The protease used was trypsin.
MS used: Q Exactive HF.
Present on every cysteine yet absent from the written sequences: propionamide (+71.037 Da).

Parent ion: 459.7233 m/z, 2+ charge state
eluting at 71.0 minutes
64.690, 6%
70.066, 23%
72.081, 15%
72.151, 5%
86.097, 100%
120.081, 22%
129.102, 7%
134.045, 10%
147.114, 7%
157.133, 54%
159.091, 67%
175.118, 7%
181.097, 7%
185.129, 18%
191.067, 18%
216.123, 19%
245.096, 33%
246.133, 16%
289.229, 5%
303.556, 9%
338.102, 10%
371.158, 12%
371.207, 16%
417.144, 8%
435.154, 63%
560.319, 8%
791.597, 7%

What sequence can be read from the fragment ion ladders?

Given a precursor m/z of 459.7233 and a charge of 2+, the neutral mass equals 917.432 Da.

With water plus a proton (19.018) as the starting point, the y ladder from the C-terminus reads:
y1 134.045: +115.027 = D
y2 191.067: +57.022 = G
y3 338.102: +147.035 = M(+15.99)
y4 435.154: +97.052 = P
Beyond the last y ion, up to the whole peptide (MH+): 483.29 = an open gap

Stepping through the b ions from the N-terminus, beginning from a proton (1.007):
b2 185.129: +184.122 = perhaps A + L/I (order unknown)
b3 371.207: +186.078 = W

Across the two ladders, b 371.207 to the complement of y 435.154: 113.09 = L/I

Partial sequence: <gap 184.122>WLPM(ox)GD. Mass does not tell L from I, so L stands for either.

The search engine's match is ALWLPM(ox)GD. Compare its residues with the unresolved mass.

184.122 = AL (calculated 184.121)
Total: 917.432 Da calculated, 917.432 Da from the precursor.

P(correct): 99%
Assignments: 70.066 [imm P], 86.097 [imm L/I], 134.045 [y1], 157.133 [a2], 159.091 [imm W], 185.129 [b2], 191.067 [y2], 245.096 [int(PM(ox))], 338.102 [y3], 371.158 [y4-CH4SO], 371.207 [b3], 417.144 [y4-H2O], 435.154 [y4]